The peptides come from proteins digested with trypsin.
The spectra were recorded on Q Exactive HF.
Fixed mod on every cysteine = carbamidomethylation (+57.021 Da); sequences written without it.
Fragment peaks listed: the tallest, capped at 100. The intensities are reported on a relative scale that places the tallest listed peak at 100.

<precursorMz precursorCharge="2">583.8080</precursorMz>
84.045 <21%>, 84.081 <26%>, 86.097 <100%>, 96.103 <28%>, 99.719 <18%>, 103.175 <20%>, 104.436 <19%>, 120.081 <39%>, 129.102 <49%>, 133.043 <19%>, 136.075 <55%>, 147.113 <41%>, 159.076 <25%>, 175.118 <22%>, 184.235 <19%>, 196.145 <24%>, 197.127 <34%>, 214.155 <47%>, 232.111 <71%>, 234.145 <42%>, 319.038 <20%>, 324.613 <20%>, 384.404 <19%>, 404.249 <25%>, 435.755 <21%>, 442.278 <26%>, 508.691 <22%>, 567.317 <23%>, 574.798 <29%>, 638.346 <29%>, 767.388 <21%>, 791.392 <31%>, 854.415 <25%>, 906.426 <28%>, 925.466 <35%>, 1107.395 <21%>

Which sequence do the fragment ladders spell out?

Neutral mass 1165.601 Da (precursor m/z 583.8080, 2+).

y series, C-terminal residue first, counted from water plus a proton (19.018):
y1 147.113: +128.095 = K
y2 234.145: +87.032 = S
y4 404.249: +170.104 = tentatively A + V, or G + L/I, order unknown
y5 567.317: +163.068 = Y
y6 638.346: +71.029 = A
y7 767.388: +129.042 = E
y8 854.415: +87.027 = S
y9 925.466: +71.051 = A
Remaining mass between the last y ion and MH+: 241.14 = tentatively L/I + Q, order unknown

Reading, N- to C-terminus: {241.14}ASEAY{170.104}SK (unresolved stretches are given as masses).

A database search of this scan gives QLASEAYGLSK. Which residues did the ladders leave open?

QL weighs 241.143, for the gap of 241.14.
GL weighs 170.106, for the gap of 170.104.
Its calculated mass is 1165.598 Da, and the precursor gives 1165.601.

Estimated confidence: near certain, 99%
What each peak is:
86.097,imm(L/I)
136.075,imm(Y)
129.102,y1-H2O
214.155,a2
234.145,y2
147.113,y1
925.466,y9
638.346,y6
574.798,precursor-H2O^2
84.081,imm(K-NH3)
404.249,y4
854.415,y8
159.076,int AS
567.317,y5
767.388,y7
84.045,imm(E-H2O)